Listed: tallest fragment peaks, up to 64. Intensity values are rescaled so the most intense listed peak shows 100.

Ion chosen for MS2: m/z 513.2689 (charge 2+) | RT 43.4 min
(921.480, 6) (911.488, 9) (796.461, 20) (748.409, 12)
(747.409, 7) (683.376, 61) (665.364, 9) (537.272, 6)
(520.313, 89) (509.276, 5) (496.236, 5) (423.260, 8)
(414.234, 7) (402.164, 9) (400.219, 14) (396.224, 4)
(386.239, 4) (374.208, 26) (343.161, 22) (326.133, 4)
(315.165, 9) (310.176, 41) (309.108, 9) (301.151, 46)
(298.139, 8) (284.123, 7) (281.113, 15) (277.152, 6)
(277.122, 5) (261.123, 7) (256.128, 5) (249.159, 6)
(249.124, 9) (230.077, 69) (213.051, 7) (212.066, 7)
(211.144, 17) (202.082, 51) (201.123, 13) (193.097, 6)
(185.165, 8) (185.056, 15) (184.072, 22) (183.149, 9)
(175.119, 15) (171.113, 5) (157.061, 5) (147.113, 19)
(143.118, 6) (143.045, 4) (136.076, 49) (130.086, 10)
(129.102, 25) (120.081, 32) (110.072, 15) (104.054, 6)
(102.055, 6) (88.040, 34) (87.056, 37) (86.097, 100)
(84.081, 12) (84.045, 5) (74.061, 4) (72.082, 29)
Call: NDIYPLYK 99%
Monoisotopic mass: 1024.5229 Da
Explained intensity: 67%
Cleavages seen: 7 of 7
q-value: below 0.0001
Source protein: DNA polymerase I (polA, A1B356)
Taxon: Paracoccus denitrificans
Peak identities:
(921.480, 6) [?] (911.488, 9) [y7] (796.461, 20) [y6] (748.409, 12) [?]
(747.409, 7) [?] (683.376, 61) [y5] (665.364, 9) [?] (537.272, 6) [internal YPLY]
(520.313, 89) [y4] (509.276, 5) [?] (496.236, 5) [?] (423.260, 8) [y3]
(414.234, 7) [?] (402.164, 9) [?] (400.219, 14) [?] (396.224, 4) [?]
(386.239, 4) [?] (374.208, 26) [internal IYP] (343.161, 22) [b3] (326.133, 4) [b3-NH3]
(315.165, 9) [a3] (310.176, 41) [y2] (309.108, 9) [?] (301.151, 46) [?]
(298.139, 8) [?] (284.123, 7) [?] (281.113, 15) [?] (277.152, 6) [internal IY]
(277.122, 5) [?] (261.123, 7) [internal YP] (256.128, 5) [?] (249.159, 6) [internal IY-CO]
(249.124, 9) [?] (230.077, 69) [b2] (213.051, 7) [b2-NH3] (212.066, 7) [b2-H2O]
(211.144, 17) [internal PL] (202.082, 51) [a2] (201.123, 13) [?] (193.097, 6) [?]
(185.165, 8) [?] (185.056, 15) [?] (184.072, 22) [?] (183.149, 9) [internal PL-CO]
(175.119, 15) [?] (171.113, 5) [?] (157.061, 5) [?] (147.113, 19) [y1]
(143.118, 6) [?] (143.045, 4) [?] (136.076, 49) [immonium Y] (130.086, 10) [y1-NH3]
(129.102, 25) [y1-H2O] (120.081, 32) [?] (110.072, 15) [?] (104.054, 6) [?]
(102.055, 6) [?] (88.040, 34) [immonium D] (87.056, 37) [a1] (86.097, 100) [immonium L/I]
(84.081, 12) [immonium K-NH3] (84.045, 5) [?] (74.061, 4) [?] (72.082, 29) [?]

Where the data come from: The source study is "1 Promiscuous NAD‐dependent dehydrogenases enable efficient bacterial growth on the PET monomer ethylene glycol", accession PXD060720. Sample source (organism): Paracoccus denitrificans SD1. Enzymatic digestion was performed using trypsin. These are HCD spectra acquired on Orbitrap Exploris 480.